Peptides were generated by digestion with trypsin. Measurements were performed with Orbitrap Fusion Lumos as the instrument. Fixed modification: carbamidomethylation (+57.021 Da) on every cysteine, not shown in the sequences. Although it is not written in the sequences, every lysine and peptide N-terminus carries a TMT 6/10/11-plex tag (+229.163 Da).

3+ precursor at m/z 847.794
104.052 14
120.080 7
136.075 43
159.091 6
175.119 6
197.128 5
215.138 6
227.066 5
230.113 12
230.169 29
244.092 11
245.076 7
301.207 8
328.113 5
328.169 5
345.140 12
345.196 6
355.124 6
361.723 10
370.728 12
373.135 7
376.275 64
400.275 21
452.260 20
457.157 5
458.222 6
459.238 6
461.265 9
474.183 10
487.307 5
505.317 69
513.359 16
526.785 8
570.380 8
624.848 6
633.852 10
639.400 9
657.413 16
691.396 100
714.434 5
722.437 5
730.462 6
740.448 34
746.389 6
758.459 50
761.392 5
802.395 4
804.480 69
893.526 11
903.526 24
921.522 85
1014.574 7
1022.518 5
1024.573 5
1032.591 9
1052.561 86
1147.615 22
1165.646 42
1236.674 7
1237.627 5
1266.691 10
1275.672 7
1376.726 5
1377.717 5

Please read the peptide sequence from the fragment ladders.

Charge 3+ and m/z 847.794 put the neutral mass of the precursor at 2540.360 Da.

y series | from C-terminus | start H2O + H+ (19.018):
y1 376.275: +357.257 = K(+229.16)
y2 505.317: +129.042 = E
y3 691.396: +186.079 = W
y4 804.480: +113.084 = L/I
y6 1032.591: +228.111 = possibly D + L/I, or E + V, or M + P
y7 1147.615: +115.024 = D
y8 1275.672: +128.057 = Q
y9 1376.726: +101.054 = T
From the final y ion to the whole peptide (MH+): 1164.64 = a gap, not read here

Starting from a proton (1.007), the b series reads from the N-terminus:
b1 301.207: +300.200 = A with the terminal +229.16
b2 400.275: +99.068 = V
b3 513.359: +113.084 = L/I
b4 570.380: +57.021 = G
b5 657.413: +87.033 = S
b6 758.459: +101.046 = T
b7 921.522: +163.063 = Y
b8 1052.561: +131.039 = M
b9 1165.646: +113.085 = L/I
b10 1266.691: +101.045 = T

Result: AVLGSTYMLTQD(228.111 Da)LWEK, incomplete where a mass is shown. Leu and Ile weigh the same, so both are written L.

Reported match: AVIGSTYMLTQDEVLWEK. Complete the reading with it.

Gap 228.111 -> EV (228.111)
Total: 2540.360 Da calculated, 2540.360 Da from the precursor.

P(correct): 99%
Identified fragments: 376.28 y1 +K, 505.32 y2 +E, 691.40 y3 +W, 804.48 y4 +L, 1032.59 y6 +EV, 1147.62 y7 +D, 1275.67 y8 +Q, 1376.73 y9 +T, 301.21 b1 +A, 400.28 b2 +V, 513.36 b3 +I, 570.38 b4 +G, 657.41 b5 +S, 758.46 b6 +T, 921.52 b7 +Y, 1052.56 b8 +M, 1165.65 b9 +L, 1266.69 b10 +T, 487.31 y2-H2O, 1014.57 y6-H2O, 639.40 b5-H2O, 740.45 b6-H2O, 1377.72 b11-NH3, 730.46 a6, 893.53 a7, 1024.57 a8, 197.13 int(LT-H2O), 215.14 int(LT), 227.07 int(DE-H2O), 230.11 int(TQ), 244.09 int(QD), 245.08 int(DE), 345.14 int(TQD), 355.12 int(QDE-H2O), 373.14 int(QDE), 458.22 int(LTQD), 474.18 int(TQDE), 104.05 imm M, 136.08 imm Y, 159.09 imm W, 230.17 cleaved tag